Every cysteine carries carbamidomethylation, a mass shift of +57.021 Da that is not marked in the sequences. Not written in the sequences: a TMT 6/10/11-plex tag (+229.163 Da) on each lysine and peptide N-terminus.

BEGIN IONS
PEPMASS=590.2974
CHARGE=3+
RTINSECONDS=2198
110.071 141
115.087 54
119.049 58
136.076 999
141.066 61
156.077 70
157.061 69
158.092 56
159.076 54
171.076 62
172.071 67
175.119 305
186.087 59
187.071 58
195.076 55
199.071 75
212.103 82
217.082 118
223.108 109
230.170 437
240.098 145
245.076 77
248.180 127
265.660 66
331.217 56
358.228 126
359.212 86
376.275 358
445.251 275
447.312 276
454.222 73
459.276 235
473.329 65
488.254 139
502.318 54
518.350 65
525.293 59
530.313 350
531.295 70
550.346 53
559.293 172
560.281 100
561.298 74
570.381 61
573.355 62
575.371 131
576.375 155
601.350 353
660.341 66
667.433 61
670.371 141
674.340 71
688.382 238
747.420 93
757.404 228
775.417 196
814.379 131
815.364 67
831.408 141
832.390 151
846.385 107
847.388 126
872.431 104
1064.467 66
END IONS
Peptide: QTAASSYGNTNGNVR (firm)
Modifications: only the fixed ones | Chemical formula: C69[13C]4H118N23[15N]O27 | Theoretical neutral mass: 1767.8703 Da | Mass error: +0.1 ppm | Cleavages seen: 11 of 14 | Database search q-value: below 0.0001 | Source protein: Enhancer of mRNA-decapping protein 3 (Edc3, Q9VVI2) | Location: 270-284 | Organism: Drosophila melanogaster | Observed mass: 1767.870 Da | Order not shown by the fragments: G8-N9, G12-V14
Fragment annotation: 136.076 Y immonium, 141.066 int AS-18, 158.092 y1-17, 159.076 int AS, 172.071 int GN, 175.119 y1, 230.170 whole tag, 358.228 b1, 445.251 y4, 459.276 b2, 502.318 a3, 530.313 b3, 559.293 y5, 573.355 a4, 601.350 b4, 660.341 y6, 670.371 b5-18, 688.382 b5, 747.420 a6, 757.404 b6-18, 775.417 b6, 814.379 y8-17, 831.408 y8, 1064.467 y10-17

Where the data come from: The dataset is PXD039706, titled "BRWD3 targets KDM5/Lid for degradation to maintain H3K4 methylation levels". The sample material stems from Drosophila melanogaster. Sample details: material: embryos; time: 18-24 h after egg laying; extract: anti-HA immunoprecipitation; mixed conditions: BRWD3-HA IP and Oregon-R control IP, 3 replicates each. Digest: trypsin. These are HCD spectra acquired on Orbitrap Fusion.